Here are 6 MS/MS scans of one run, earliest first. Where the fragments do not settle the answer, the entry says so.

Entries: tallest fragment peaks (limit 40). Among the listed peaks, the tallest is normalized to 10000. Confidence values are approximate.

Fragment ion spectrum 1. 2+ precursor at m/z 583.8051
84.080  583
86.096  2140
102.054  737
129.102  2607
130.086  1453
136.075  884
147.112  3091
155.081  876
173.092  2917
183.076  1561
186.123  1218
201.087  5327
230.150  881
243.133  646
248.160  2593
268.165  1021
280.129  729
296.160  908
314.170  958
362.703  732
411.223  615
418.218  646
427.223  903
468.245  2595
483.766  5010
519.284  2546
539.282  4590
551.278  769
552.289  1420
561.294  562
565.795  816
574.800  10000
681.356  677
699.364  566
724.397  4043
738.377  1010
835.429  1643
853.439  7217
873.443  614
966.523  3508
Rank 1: EAIEK(cam)AGYTK (90%)
Peak annotations: {"y1": 147.112, "y2": 248.160, "y3": 411.223, "y4": 468.245, "y5": 539.282, "y6": 724.397, "y6^2": 362.703, "y7": 853.439, "y7^2": 427.223, "y8": 966.523, "y8^2": 483.766, "y9^2": 519.284, "b2": 201.087, "b3": 314.170, "b6": 699.364, "y1-H2O": 129.102, "y1-NH3": 130.086, "y2-H2O": 230.150, "y7-H2O": 835.429, "y7-H2O^2": 418.218, "b2-H2O": 183.076, "b3-H2O": 296.160, "b6-H2O": 681.356, "b7-H2O": 738.377, "a1": 102.054, "a2": 173.092, "precursor-H2O^2": 574.800, "IE internal": 243.133, "K-NH3 immonium": 84.080, "L/I immonium": 86.096, "Y immonium": 136.075}

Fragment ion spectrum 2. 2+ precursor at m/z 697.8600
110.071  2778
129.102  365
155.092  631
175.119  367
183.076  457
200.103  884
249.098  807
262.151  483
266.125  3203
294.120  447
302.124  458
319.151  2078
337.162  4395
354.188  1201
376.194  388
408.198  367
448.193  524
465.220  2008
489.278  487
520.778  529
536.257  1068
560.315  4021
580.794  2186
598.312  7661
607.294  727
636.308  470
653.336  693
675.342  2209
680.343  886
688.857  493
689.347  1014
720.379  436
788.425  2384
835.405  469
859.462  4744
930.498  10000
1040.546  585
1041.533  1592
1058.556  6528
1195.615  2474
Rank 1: AQHQAALDALNSR (99%)
Peak annotations: {"y1": 175.119, "y2": 262.151, "y3": 376.194, "y4": 489.278, "y5": 560.315, "y6": 675.342, "y7": 788.425, "y8": 859.462, "y9": 930.498, "y10": 1058.556, "y11": 1195.615, "y11^2": 598.312, "b2": 200.103, "b3": 337.162, "b4": 465.220, "b5": 536.257, "b6": 607.294, "b7": 720.379, "b8": 835.405, "y10-H2O": 1040.546, "y10-NH3": 1041.533, "y10-H2O^2": 520.778, "y12-H2O^2": 653.336, "b2-NH3": 183.076, "b3-H2O": 319.151, "b4-NH3": 448.193, "precursor-H2O^2": 688.857, "precursor-NH3^2": 689.347, "QH internal": 266.125, "HQAA internal": 408.198, "H immonium": 110.071}

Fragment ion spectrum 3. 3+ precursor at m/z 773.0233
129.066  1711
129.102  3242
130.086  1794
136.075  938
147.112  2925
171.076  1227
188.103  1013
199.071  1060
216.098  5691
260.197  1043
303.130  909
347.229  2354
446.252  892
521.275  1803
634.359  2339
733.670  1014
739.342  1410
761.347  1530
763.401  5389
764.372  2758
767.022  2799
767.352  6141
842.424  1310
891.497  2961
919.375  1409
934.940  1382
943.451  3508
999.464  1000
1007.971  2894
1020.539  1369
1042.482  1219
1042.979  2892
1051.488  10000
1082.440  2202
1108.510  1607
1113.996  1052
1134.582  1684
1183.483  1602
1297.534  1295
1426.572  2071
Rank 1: TNSESDREYTNEK(cam)DLMSLK (30%); else TNSESDREYTNEKDLM(cam)SLK (25%); else TNSESDREYTNEKD(cam)LMSLK (20%); else something unlisted (25%)
Peak annotations under the best match: {"y1": 147.112, "y2": 260.197, "y3": 347.229, "y7": 891.497, "y7^2": 446.252, "y8": 1020.539, "y9": 1134.582, "y12^2": 764.372, "y13^2": 842.424, "y15^2": 943.451, "y16^2": 1007.971, "y17^2": 1051.488, "y18^2": 1108.510, "y18^3": 739.342, "b2": 216.098, "b3": 303.130, "b8": 919.375, "b9": 1082.440, "b10": 1183.483, "b11": 1297.534, "b12": 1426.572, "y1-H2O": 129.102, "y1-NH3": 130.086, "y15-NH3^2": 934.940, "y16-NH3^2": 999.464, "y17-H2O^2": 1042.482, "y17-NH3^2": 1042.979, "b2-NH3": 199.071, "a2": 188.103, "precursor-H2O^3": 767.022, "precursor-NH3^3": 767.352, "Y immonium": 136.075}

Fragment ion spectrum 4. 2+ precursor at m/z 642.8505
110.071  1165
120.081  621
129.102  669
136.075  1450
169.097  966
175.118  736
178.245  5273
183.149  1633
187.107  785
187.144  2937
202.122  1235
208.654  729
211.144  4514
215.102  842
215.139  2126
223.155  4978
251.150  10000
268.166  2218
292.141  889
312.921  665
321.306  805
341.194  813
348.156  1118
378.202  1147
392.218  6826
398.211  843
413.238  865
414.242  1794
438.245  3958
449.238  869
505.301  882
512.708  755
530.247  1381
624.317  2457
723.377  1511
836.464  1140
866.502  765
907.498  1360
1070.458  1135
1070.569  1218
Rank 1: TIYAIVADPH(cam)K (70%); else something unlisted (30%)
Peak annotations: {"y2": 341.194, "y3": 438.245, "y6": 723.377, "y7": 836.464, "y8": 907.498, "y9": 1070.569, "b2": 215.139, "b3": 378.202, "b4": 449.238, "y1-H2O": 129.102, "a2": 187.144, "H immonium": 110.071, "Y immonium": 136.075}

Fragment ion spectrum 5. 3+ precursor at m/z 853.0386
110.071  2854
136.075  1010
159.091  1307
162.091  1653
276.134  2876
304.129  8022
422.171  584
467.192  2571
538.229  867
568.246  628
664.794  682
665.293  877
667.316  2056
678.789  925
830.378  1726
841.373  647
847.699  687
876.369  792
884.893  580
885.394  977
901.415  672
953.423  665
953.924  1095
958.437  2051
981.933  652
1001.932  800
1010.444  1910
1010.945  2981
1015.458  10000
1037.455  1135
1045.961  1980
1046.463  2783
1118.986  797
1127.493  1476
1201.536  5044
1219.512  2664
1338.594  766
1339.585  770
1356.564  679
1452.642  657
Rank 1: (+26)-YNYAGGHSGTANHWGGAYGGSFGSR (85%); else something unlisted (15%)
Peak annotations: {"y7": 667.316, "y8": 830.378, "y9": 901.415, "y10": 958.437, "y11": 1015.458, "y12": 1201.536, "y13": 1338.594, "y14": 1452.642, "y17^2": 841.373, "y18^2": 884.893, "y19^2": 953.423, "y20^2": 981.933, "y21^2": 1010.444, "y22^2": 1045.961, "y23^2": 1127.493, "b2": 304.129, "b3": 467.192, "b4": 538.229, "b8": 876.369, "b12": 1219.512, "b13": 1356.564, "b13^2": 678.789, "y21-NH3^2": 1001.932, "y22-NH3^2": 1037.455, "y23-NH3^2": 1118.986, "a1": 162.091, "a2": 276.134, "H immonium": 110.071, "Y immonium": 136.075, "W immonium": 159.091, "y18^2 iso1": 885.394, "y19^2 iso1": 953.924, "y21^2 iso1": 1010.945, "y22^2 iso1": 1046.463}

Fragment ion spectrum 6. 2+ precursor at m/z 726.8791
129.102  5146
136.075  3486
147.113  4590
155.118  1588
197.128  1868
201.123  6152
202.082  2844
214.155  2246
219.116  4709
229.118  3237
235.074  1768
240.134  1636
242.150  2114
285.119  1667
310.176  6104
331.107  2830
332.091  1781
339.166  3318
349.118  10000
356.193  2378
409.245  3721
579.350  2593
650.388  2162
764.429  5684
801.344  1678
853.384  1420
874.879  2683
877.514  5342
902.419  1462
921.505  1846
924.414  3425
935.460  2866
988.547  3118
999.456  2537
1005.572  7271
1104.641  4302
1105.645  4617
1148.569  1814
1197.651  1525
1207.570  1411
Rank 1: NSM(ox)VQLNAGIVYK (99%)
Peak annotations: {"y1": 147.113, "y2": 310.176, "y3": 409.245, "y5": 579.350, "y6": 650.388, "y7": 764.429, "y8": 877.514, "y9": 1005.572, "y10": 1104.641, "b2": 202.082, "b3": 349.118, "y1-H2O": 129.102, "y9-NH3": 988.547, "b3-CH4SO": 285.119, "b3-H2O": 331.107, "b3-NH3": 332.091, "QL-CO internal": 214.155, "SM(ox) internal": 235.074, "QL internal": 242.150, "QLN internal": 356.193, "Y immonium": 136.075, "y10 iso1": 1105.645}

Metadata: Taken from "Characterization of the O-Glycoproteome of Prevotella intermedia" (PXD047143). The sample is from Prevotella intermedia ATCC 25611 = DSM 20706. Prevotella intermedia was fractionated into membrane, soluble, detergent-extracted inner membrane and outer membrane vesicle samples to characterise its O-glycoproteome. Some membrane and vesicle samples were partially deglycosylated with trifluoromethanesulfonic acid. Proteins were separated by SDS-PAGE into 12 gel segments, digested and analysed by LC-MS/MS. Sample details: strain: ATCC 25611. Cleavage enzyme: trypsin. Source instrument: Orbitrap Fusion Lumos.